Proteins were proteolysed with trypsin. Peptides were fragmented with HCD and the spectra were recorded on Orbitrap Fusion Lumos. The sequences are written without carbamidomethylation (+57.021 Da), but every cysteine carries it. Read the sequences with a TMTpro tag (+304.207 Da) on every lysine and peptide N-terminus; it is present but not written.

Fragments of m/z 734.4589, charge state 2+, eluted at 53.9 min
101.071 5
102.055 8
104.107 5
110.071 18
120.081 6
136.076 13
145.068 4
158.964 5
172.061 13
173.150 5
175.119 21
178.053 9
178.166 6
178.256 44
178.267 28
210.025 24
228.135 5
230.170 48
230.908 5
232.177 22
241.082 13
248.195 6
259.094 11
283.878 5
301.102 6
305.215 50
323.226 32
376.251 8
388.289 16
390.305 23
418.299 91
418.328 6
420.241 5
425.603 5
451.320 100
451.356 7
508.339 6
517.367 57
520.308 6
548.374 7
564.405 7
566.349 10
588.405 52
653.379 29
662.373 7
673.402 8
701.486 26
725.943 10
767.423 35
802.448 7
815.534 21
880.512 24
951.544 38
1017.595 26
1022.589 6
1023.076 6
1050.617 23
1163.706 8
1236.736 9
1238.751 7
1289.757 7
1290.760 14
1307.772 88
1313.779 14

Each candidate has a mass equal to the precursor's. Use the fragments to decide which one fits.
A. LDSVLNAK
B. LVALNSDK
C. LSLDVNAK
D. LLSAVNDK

Candidate B, LVALNSDK. b and y ions matched in the spectrum: 4 for A, 13 for B, 4 for C and 5 for D.

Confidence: 99%
Explained peaks:
451.320	y1
418.299	b1
517.367	b2
588.405	b3
305.215	cleaved tag
951.544	y6
767.423	y4
653.379	y3
701.486	b4
1017.595	b7
880.512	y5
390.305	a1
1050.617	y7
815.534	b5
566.349	y2
725.943	p-NH3++
228.135	internal LN